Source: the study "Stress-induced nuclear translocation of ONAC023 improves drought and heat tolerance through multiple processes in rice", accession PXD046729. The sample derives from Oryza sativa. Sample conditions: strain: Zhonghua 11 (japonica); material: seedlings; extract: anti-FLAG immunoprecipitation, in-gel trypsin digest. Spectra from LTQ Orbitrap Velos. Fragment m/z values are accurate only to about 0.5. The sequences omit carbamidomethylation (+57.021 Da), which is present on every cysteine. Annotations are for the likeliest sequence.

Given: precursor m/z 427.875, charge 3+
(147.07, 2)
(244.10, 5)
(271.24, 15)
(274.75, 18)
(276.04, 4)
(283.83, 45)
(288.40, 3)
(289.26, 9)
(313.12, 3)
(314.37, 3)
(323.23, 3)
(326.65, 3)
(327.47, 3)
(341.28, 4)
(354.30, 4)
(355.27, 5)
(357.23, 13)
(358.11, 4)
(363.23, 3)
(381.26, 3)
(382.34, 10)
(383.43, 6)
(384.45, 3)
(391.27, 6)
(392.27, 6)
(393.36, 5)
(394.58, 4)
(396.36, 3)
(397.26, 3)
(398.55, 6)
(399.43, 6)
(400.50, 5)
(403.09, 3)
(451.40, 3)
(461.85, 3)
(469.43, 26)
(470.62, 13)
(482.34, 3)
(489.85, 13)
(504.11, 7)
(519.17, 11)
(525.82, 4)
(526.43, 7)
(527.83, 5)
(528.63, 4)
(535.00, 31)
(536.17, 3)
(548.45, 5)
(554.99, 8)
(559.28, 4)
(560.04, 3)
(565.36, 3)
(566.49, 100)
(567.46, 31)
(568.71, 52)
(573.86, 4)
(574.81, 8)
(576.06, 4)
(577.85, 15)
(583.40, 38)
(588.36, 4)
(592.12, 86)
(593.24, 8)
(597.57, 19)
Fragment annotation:
  274.75 y2
  535.00 y4
  592.12 y5
  568.71 b9 2+
  536.17 y4 isotope
  593.24 y5 isotope
Possible peptides: {"FY[Phospho]GKNGLM[Oxidation]KK": 0.90}
Mods: phosphorylation on Y2 and oxidation on M8
Calculated mass: 1280.5988 Da
Matched intensity: 27%
Order taken from the database: F1-N5, L7-M8